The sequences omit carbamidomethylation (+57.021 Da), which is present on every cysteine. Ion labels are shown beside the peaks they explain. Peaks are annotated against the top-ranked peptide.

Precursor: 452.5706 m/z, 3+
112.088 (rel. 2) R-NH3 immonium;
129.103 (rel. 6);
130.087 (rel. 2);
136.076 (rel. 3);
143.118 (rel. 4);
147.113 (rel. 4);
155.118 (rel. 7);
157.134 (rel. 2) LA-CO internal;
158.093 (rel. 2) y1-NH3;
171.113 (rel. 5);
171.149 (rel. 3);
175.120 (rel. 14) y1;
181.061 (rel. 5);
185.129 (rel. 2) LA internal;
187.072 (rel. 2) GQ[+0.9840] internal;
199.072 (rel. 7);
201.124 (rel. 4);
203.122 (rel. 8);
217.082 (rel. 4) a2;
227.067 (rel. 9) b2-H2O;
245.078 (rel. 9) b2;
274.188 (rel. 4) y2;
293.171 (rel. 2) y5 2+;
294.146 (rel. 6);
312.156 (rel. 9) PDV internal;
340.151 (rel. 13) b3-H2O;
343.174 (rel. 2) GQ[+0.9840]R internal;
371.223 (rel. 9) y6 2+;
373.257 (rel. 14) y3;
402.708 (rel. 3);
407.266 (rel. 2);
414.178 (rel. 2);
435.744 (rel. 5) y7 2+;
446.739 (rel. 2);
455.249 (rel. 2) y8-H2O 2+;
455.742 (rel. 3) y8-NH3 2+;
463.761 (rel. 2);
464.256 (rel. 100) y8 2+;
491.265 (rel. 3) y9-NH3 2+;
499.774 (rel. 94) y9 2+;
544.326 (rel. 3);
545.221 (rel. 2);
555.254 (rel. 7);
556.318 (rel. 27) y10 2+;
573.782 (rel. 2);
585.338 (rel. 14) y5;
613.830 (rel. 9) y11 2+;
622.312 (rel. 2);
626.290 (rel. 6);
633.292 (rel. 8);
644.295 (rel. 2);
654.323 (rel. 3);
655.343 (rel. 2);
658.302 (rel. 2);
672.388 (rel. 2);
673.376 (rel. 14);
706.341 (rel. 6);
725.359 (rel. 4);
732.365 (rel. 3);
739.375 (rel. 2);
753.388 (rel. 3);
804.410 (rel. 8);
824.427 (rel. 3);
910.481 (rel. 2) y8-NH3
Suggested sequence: EDLAGQ[+0.9840]RPDVVR (confidence 0.99)
Modifications: deamidation on Q6
Monoisotopic mass: 1354.6841 Da
Error: +4.3 ppm
Intensity explained: 69%
Cleavages seen: 10 of 11
Protein match: Arylsulfatase I (ARSI, Q5FYB1)
Location: 475-486
Precursor neutral mass: 1354.690 Da

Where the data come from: Source organism: Homo sapiens. The protease here was trypsin. The peptide ions were fragmented by HCD.